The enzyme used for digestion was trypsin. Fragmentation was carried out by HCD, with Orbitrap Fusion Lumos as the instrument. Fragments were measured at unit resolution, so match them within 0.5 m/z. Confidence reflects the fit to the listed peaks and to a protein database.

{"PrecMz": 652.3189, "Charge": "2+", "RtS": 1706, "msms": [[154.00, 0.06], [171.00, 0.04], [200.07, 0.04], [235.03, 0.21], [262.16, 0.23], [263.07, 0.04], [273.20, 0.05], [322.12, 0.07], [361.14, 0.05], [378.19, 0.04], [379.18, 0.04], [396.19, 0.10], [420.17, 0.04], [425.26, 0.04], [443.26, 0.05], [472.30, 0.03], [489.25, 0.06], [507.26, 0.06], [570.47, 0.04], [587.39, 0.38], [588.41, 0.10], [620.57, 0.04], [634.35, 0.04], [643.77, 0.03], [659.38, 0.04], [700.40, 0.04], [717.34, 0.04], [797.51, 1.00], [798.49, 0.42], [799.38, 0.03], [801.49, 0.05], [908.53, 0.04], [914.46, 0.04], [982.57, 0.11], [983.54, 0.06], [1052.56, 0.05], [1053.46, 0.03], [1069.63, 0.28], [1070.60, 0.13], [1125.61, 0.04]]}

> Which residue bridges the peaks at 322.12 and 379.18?
The step is 57.06; glycine (G) has residue mass 57.02 and matches it.

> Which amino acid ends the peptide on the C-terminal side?
R, that is, arginine.

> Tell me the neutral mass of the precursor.
1302.623 Da, from (m/z − 1.00728) × 2.

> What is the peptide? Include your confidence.
SM(ox)SGQPLPLDSR - very high

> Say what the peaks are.
b2: 235.03
y2: 262.16
b3: 322.12
b4-H2O: 361.14
b4: 379.18
y4-H2O: 472.30
b5-H2O: 489.25
b5: 507.26
y5: 587.39
y5 M+1: 588.41
b7: 717.34
y7: 797.51
y7 M+1: 798.49
y8-NH3: 908.53
y9: 982.57
y9 M+1: 983.54
y10-NH3: 1052.56
y10-NH3 M+1: 1053.46
y10: 1069.63
y10 M+1: 1070.60

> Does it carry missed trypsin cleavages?
Missed sites: 0.